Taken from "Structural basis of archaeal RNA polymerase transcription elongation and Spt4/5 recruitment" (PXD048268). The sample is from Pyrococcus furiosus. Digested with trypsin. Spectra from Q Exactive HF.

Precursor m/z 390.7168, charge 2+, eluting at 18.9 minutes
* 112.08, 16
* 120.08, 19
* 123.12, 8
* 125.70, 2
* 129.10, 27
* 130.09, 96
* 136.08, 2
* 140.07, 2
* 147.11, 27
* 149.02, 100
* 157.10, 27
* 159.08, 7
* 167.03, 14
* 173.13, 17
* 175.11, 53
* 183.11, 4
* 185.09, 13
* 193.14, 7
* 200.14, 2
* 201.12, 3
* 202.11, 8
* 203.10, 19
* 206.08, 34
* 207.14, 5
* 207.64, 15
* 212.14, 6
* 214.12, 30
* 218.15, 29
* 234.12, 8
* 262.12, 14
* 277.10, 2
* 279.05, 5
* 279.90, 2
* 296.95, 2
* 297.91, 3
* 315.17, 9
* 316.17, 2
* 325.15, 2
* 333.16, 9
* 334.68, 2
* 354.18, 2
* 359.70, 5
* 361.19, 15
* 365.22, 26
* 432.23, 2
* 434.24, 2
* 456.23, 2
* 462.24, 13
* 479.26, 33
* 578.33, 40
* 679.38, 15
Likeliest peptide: TTVNFAK (secure)
Mods: none
Chemical formula: C35H57N9O11
Backbone bonds with an ion: 6 of 6
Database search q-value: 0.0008
Measured neutral mass: 779.419 Da
Residues the ladder does not order: none
Peak assignments:
y1 147.11
y2 218.15
y3 365.22
y4 479.26
y5 578.33
y6 679.38
b2 203.10
y1-H2O 129.10
y1-NH3 130.09
y2-H2O 200.14
y2-NH3 201.12
y4-NH3 462.24
b2-H2O 185.09
a2 175.11
internal-VN 214.12
internal-NF-CO 234.12
internal-NF 262.12
internal-TVN 315.17
imm F 120.08